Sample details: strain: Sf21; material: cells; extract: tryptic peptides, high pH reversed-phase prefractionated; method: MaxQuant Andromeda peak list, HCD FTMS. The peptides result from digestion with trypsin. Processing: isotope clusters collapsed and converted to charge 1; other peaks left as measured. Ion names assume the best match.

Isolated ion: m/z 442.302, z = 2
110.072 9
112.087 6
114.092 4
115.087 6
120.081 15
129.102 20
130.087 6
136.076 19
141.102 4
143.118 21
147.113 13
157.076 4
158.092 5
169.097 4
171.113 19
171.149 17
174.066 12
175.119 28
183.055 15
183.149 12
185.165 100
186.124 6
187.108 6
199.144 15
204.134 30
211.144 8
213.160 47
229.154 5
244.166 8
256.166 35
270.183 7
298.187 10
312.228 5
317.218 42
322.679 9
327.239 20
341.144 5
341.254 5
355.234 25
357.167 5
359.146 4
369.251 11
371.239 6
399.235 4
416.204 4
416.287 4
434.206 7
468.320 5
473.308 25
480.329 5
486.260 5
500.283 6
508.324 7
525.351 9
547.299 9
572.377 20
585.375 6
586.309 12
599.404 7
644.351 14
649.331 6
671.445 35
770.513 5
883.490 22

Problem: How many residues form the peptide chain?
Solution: It has 9 residues.

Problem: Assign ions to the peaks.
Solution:
147.113: y1 +K
204.134: y2 +G
317.218: y3 +I
416.287: y4 +V
473.308: y5 +G
572.377: y6 +V
671.445: y7 +V
770.513: y8 +V
213.160: b2 +IV
312.228: b3 +V
468.320: b5 +VG
129.102: y1-H2O
130.087: y1-NH3
186.124: y2-H2O
187.108: y2-NH3
185.165: a2
256.166: int VVG
270.183: int GVI
355.234: int VVVG
369.251: int VGVI

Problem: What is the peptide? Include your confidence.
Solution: IVVVGVIGK (prob. 99%)

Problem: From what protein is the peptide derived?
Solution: Nonsense-mediated mRNA decay factor SMG8 (LOC118269743, A0A9R0D5W7, Spodoptera frugiperda), residues 18 to 26 (other genes whose proteins hold it: 2).

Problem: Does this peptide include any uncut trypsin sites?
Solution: It has none.

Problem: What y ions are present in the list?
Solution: y1, y2, y3, y4, y5, y6, y7 and y8.

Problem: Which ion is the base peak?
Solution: Ion a2 is the peak at m/z 185.165: the first 2 residues (IV), charge 1+, minus CO.